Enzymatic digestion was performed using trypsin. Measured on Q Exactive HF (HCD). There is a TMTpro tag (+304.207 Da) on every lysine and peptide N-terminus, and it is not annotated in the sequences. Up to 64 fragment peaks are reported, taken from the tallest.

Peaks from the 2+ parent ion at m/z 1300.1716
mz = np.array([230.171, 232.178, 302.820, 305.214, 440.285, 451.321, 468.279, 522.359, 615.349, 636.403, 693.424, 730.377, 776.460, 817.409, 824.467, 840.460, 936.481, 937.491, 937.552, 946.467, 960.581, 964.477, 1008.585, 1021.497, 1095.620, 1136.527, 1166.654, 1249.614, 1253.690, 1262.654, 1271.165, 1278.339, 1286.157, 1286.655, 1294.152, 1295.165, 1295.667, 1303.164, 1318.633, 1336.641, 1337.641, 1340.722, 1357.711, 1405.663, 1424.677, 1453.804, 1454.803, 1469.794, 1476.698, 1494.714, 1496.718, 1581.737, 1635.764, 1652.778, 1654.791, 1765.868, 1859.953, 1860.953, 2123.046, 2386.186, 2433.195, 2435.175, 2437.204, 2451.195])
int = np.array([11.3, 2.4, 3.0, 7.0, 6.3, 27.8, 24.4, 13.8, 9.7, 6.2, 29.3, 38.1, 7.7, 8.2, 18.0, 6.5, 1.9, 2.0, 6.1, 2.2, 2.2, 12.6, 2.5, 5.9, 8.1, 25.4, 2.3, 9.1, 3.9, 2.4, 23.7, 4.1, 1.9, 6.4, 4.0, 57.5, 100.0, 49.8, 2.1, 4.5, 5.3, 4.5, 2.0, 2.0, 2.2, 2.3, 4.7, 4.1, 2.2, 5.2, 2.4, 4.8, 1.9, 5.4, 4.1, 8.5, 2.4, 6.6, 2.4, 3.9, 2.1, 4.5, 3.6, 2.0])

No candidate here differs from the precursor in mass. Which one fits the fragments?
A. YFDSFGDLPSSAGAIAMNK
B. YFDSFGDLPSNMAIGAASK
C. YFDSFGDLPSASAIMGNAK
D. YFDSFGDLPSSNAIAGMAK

YFDSFGDLPSASAIMGNAK, choice C. Matched fragment ions of the b and y series: 12 for A, 11 for B, 18 for C and 12 for D.

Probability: 0.90
Labelled peaks: 730.377 = b3, 693.424 = y4, 451.321 = y1, 1136.527 = b7, 468.279 = b1, 824.467 = y5, 522.359 = y2, 964.477 = b5, 615.349 = b2, 1249.614 = b8, 817.409 = b4, 1095.620 = y8, 305.214 = whole tag, 440.285 = a1, 636.403 = y3, 937.552 = y6, 1021.497 = b6, 1253.690 = y10, 1008.585 = y7, 1166.654 = y9, 946.467 = b5-H2O, 937.491 = a5 iso1, 936.481 = a5